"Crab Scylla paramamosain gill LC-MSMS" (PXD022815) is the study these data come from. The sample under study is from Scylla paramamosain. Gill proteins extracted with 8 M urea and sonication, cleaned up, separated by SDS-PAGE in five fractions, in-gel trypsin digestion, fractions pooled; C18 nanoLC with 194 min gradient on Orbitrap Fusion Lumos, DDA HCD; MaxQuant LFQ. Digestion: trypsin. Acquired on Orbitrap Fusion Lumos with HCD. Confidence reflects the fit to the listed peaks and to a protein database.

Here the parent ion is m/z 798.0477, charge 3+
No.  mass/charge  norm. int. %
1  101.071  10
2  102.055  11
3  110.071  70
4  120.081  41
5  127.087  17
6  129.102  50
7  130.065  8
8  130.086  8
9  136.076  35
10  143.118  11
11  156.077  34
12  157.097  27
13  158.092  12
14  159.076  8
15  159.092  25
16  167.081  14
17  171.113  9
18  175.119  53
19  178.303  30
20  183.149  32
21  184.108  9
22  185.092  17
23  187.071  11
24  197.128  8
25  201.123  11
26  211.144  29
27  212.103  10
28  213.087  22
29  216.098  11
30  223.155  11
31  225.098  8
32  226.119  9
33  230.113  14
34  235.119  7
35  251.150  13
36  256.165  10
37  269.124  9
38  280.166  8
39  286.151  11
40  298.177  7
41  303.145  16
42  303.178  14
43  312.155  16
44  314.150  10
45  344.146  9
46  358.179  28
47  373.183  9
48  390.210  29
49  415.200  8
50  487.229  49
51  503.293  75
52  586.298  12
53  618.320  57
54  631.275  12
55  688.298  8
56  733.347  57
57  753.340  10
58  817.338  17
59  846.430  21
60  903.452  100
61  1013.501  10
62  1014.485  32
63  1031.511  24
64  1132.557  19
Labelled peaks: 175.119 y1, 303.178 y2, 390.210 y3, 503.293 y4, 618.320 y5, 733.347 y6, 846.430 y7, 903.452 y8, 1031.511 y9, 1132.557 y10, 157.097 b2, 256.165 b3, 158.092 y1-NH3, 286.151 y2-NH3, 373.183 y3-NH3, 1013.501 y9-H2O, 1014.485 y9-NH3, 129.102 a2, 143.118 int(GL-CO), 159.076 int(EG-CO), 171.113 int(GL), 183.149 int(PL-CO), 187.071 int(EG), 197.128 int(VP), 201.123 int(LS), 211.144 int(PL), 212.103 int(TQ-H2O), 216.098 int(SQ), 230.113 int(TQ), 344.146 int(LDD), 358.179 int(PLM(ox)), 415.200 int(PLM(ox)G), 631.275 int(PLM(ox)GSE), 101.071 immonium Q, 102.055 immonium E
Possible peptides:
1. GVVPLM(ox)GSEGESTTQGLDDLSQR | 99%
Error: -0.5 ppm; Share of listed intensity explained: 61%; Cleavages seen: 12 of 22; Observed mass: 2391.121 Da